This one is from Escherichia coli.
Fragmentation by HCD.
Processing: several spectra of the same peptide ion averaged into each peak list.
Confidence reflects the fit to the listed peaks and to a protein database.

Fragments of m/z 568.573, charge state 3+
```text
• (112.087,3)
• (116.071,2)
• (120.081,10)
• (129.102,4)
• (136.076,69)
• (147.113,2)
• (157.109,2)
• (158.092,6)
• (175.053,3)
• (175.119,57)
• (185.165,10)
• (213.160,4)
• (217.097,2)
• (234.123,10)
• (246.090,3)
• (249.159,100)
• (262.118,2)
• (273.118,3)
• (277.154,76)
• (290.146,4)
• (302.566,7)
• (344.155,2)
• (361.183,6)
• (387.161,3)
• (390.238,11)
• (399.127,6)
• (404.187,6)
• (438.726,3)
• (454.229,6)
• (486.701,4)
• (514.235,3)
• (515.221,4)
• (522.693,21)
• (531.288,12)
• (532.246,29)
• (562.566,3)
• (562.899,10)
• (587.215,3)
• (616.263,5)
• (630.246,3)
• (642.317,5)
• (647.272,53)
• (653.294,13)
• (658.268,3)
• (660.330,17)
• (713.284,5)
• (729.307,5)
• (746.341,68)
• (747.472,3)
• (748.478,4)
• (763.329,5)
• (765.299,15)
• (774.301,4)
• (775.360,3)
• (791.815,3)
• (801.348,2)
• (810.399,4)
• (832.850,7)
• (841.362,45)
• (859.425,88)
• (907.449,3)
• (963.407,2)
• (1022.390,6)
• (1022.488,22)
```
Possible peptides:
1. NFDNMREDEGLADR + a sodium ion in place of a proton (+21.982 Da) (site open) - firm, 99%
Protein match: Alkyl hydroperoxide reductase C (ahpC, P0AE08); Protein positions: 107-120
Peaks accounted for: 175.119 [y(1) +R] | 290.146 [y(2) +D] | 361.183 [y(3) +A] | 531.288 [y(5) +GL] | 660.330 [y(6) +E] | 775.360 [y(7) +D] | 653.294 [y(11)^2] | 262.118 [b(2) +NF] | 399.127 [b(3) +D(+21.98)] | 522.693 [b(8)^2] | 587.215 [b(9)^2 +E] | 765.299 [b(13)^2] | 157.109 [y(1)-H2O] | 158.092 [y(1)-NH3] | 273.118 [y(2)-NH3] | 344.155 [y(3)-NH3] | 642.317 [y(6)-H2O] | 713.284 [y(12)-NH3^2] | 234.123 [a(2)] | 562.566 [precursor-H2O^3] | 562.899 [precursor-NH3^3] | 112.087 [imm R-NH3] | 120.081 [imm F]